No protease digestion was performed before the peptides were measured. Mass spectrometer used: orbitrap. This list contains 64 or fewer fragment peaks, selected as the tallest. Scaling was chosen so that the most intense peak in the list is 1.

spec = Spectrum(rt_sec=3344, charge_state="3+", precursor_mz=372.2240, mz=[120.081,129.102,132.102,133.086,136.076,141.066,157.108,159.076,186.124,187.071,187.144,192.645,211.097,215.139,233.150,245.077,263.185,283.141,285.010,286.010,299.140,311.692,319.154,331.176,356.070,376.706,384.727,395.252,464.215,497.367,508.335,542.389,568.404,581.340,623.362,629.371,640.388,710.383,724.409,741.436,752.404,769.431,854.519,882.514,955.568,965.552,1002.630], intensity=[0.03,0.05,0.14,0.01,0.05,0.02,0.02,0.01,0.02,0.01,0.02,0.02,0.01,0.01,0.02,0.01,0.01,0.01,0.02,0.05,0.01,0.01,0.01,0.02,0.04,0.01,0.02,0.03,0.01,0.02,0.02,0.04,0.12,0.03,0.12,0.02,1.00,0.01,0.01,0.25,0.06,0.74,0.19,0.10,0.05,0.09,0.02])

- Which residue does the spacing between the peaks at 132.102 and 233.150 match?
  Subtraction gives 101.048, which matches the residue mass of threonine (T) (101.048).

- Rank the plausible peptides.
  #1 RRVLDELTL, probability 90%
#2 RRVLDEITL, probability 5%

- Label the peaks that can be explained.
    132.10 y1
  233.15 y2
  157.11 b2 2+
  263.19 b4 2+
  640.39 b5
  769.43 b6
  882.51 b7
  215.14 y2-H2O
  395.25 b3-NH3
  508.34 b4-NH3
  623.36 b5-NH3
  311.69 b5-H2O 2+
  752.40 b6-NH3
  376.71 b6-NH3 2+
  965.55 b8-H2O
  741.44 a6
  854.52 a7
  245.08 int DE